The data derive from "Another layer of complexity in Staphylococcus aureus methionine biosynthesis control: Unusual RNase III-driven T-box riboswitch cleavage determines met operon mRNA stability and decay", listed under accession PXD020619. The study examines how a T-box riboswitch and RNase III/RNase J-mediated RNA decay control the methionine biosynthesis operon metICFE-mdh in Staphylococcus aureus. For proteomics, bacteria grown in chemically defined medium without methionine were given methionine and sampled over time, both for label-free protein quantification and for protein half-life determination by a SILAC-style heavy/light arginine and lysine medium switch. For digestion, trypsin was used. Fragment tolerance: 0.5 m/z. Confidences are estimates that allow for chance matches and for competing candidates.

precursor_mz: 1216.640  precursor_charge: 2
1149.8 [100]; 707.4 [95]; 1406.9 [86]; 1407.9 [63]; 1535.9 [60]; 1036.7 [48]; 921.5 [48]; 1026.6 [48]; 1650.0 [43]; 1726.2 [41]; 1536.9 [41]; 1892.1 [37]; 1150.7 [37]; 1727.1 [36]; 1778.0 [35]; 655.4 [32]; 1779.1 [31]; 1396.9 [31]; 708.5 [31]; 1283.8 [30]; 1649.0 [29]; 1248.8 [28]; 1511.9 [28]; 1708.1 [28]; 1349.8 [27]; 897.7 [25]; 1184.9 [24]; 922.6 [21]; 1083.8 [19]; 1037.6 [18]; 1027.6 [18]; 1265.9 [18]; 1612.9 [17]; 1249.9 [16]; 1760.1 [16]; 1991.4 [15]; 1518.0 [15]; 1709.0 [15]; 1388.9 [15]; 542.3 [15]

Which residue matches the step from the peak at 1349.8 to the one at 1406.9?
The residue mass of glycine (G) is 57.0, which matches the gap of 57.1.

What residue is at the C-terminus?
Lysine, written K.

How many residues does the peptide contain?
22 amino acid residues.

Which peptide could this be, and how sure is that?
AKQDVIELEGTVLDTLPNAMFK
Assignment confidence: 99%

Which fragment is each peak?
y10 (1149.8), y6 (707.4), y13 (1406.9), y13 iso1 (1407.9), y14 (1535.9), y9 (1036.7), y8 (921.5), b9 (1026.6), b16 (1726.2), y14 iso1 (1536.9), y10 iso1 (1150.7), b16 iso1 (1727.1), y16 (1778.0), b6 (655.4), y16 iso1 (1779.1), b13 (1396.9), y6 iso1 (708.5), b12 (1283.8), y15 (1649.0), y11 (1248.8), b14 (1511.9), b16-H2O (1708.1), y12 (1349.8), b8 (897.7), b11 (1184.9), y8 iso1 (922.6), b10 (1083.8), y9 iso1 (1037.6), b9 iso1 (1027.6), b12-H2O (1265.9), b15 (1612.9), y11 iso1 (1249.9), y14-H2O (1518.0), y13-H2O (1388.9), b5 (542.3)

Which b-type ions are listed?
b5, b6, b8, b9, b10, b11, b12, b13, b14, b15 and b16.